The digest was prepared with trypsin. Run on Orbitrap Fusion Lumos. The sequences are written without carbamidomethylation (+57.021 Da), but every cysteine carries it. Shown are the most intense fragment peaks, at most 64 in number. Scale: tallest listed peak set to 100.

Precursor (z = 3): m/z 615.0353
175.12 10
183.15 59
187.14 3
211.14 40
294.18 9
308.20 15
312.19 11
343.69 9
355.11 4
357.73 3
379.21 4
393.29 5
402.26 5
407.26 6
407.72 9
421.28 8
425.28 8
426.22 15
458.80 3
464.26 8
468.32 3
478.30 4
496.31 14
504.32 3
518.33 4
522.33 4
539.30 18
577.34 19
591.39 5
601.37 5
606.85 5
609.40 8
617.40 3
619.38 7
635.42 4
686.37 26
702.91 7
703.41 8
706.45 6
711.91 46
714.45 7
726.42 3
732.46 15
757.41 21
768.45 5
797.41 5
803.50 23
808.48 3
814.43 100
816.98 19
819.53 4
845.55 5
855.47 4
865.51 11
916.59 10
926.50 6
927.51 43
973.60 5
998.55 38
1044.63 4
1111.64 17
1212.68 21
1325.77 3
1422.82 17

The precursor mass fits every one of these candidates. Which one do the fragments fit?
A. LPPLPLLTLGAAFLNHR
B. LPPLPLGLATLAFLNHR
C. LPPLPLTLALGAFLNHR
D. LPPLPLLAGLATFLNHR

Select C (LPPLPLTLALGAFLNHR).

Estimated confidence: firm
Peak assignments:
ion	m/z
y1	175.12
a2	183.15
b2	211.14
b3	308.20
y5++	343.69
y6++	379.21
a4	393.29
y7++	407.72
b4	421.28
internal-LPLT	425.28
y3	426.22
y8++	464.26
internal-PLTLA	496.31
b5	518.33
internal-PLPLT	522.33
y4	539.30
y16+++	577.34
y11++	606.85
internal-PLTLAL	609.40
internal-PPLPLT	619.38
internal-PLPLTL	635.42
y5	686.37
y13-H2O++	702.91
y13-NH3++	703.41
y13++	711.91
b7-H2O	714.45
b7	732.46
y6	757.41
y14++	768.45
y7-NH3	797.41
y15-NH3++	808.48
y7	814.43
y15++	816.98
b8	845.55
y16++	865.51
b9	916.59
y8	927.51
y9	998.55
y10	1111.64
y11	1212.68
y12	1325.77
y13	1422.82